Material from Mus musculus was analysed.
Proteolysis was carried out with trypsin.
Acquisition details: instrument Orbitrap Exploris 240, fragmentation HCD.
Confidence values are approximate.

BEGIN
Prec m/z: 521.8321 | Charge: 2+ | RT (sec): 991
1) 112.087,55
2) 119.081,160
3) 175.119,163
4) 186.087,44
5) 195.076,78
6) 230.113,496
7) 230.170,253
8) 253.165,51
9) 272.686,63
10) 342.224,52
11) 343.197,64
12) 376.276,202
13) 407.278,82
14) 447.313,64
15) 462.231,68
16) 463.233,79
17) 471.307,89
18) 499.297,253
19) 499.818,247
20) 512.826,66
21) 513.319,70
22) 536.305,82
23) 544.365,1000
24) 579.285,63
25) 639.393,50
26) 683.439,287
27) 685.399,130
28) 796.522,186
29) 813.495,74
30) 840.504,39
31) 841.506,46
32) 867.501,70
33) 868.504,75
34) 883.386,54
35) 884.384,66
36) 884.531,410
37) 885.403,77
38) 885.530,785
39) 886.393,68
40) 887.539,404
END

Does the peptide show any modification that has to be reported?
The answer is yes: a TMT 6/10/11-plex tag on K7.

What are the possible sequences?
TQIRPAK[+229.1629]
Match confidence: 99%

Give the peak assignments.
544.365 y3
230.113 b2
683.439 y4-NH3
499.297 b4
230.170 intact tag
376.276 y1
796.522 y5-NH3
471.307 y6++
407.278 y5++
513.319 parent-NH3++
512.826 parent-H2O++
343.197 b3
447.313 y2
112.087 imm(R-NH3)
342.224 y4-NH3++

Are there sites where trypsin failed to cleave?
No, none.

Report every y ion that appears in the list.
y1, y2, y3, y5 and y6.

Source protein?
Glutaryl-CoA dehydrogenase, mitochondrial (Gcdh, Q60759), residues 36 to 42.